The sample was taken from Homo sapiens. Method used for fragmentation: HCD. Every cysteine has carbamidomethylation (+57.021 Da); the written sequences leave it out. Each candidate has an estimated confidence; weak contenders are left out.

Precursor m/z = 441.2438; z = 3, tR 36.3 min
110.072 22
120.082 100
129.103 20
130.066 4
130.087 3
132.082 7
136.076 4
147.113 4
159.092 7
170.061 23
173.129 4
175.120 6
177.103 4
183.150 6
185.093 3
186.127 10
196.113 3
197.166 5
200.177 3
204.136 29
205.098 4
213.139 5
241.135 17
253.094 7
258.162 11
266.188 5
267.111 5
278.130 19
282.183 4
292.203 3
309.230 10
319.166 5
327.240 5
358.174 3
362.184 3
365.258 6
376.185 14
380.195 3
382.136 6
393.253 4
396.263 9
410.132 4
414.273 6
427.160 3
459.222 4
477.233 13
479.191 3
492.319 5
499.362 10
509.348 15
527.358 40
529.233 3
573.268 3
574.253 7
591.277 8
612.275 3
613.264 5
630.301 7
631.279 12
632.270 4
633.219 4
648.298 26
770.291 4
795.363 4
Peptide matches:
#1 KVVSIFGNTGDGK (confident)
Mods: none | Molecular formula: C58H96N16O19 | Explained intensity: 59% | Observed mass: 1320.710 Da | Residues whose order the peaks leave open: K1-V3
Assigned peaks: 120.082 [immonium F], 129.103 [y1-H2O], 130.087 [y1-NH3], 147.113 [y1], 177.103 [internal FG-CO], 186.127 [y2-H2O], 200.177 [a2], 204.136 [y2], 205.098 [internal FG], 309.230 [b3-H2O], 319.166 [y3], 327.240 [b3], 358.174 [y4-H2O], 376.185 [y4], 396.263 [b4-H2O], 414.273 [b4], 459.222 [y5-H2O], 477.233 [y5], 499.362 [a5], 509.348 [b5-H2O], 527.358 [b5], 573.268 [y6-H2O], 574.253 [y6-NH3], 591.277 [y6], 648.298 [y7], 795.363 [y8]